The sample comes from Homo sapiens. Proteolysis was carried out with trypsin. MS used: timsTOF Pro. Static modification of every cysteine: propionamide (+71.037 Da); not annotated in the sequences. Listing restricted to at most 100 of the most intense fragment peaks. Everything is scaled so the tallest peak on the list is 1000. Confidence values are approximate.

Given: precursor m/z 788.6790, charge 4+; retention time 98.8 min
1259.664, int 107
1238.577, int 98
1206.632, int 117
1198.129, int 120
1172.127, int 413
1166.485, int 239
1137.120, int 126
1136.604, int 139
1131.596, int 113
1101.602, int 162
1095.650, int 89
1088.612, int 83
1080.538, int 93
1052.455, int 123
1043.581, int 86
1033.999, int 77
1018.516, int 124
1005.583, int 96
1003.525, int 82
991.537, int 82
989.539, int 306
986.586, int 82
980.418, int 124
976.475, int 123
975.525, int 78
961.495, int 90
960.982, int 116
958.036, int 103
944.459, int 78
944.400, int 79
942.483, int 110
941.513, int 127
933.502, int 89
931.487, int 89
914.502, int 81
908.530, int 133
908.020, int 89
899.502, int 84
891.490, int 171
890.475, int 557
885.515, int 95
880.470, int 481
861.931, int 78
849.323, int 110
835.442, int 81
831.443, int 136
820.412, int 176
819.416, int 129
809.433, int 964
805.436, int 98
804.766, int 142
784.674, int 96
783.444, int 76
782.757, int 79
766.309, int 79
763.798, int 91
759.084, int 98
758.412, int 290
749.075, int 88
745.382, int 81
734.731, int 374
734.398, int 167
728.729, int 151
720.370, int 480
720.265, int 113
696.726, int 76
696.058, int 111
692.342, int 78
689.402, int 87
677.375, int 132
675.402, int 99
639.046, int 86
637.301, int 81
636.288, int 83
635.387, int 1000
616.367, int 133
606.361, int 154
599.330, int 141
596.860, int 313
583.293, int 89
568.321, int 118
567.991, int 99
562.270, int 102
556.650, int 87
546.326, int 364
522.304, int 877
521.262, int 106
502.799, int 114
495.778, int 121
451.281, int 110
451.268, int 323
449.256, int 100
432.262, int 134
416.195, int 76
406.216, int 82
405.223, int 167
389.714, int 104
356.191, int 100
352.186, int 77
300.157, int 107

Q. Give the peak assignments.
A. y3 (451.268); y4 (522.304); y5 (635.387); y6 (809.433); y6++ (405.223); y7 (880.470); y11 (1238.577); y17++ (960.982); y25+++ (941.513); b6 (677.375); b7++ (389.714); b8 (891.490); b9++ (502.799); b11++ (616.367); b15+++ (567.991); b16++ (908.020); b19++ (1043.581); b19+++ (696.058); b20+++ (734.398); b21++ (1136.604); b22++ (1172.127); b9-H2O (986.586); b16-NH3++ (899.502); b15+++ iso1 (568.321); b20+++ iso1 (734.731)

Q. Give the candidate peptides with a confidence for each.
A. SNKPIHTIILNPHVHLVGDDAACIAYIR
How sure: 99%

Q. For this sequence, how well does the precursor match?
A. By calculation the m/z is 788.6763, which means an error of +3.4 ppm.

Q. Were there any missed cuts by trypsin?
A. It has none.

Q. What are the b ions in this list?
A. b6, b7, b8, b9, b11, b15, b16, b19, b20, b21 and b22.

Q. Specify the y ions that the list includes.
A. y3, y4, y5, y6, y7, y11, y17 and y25.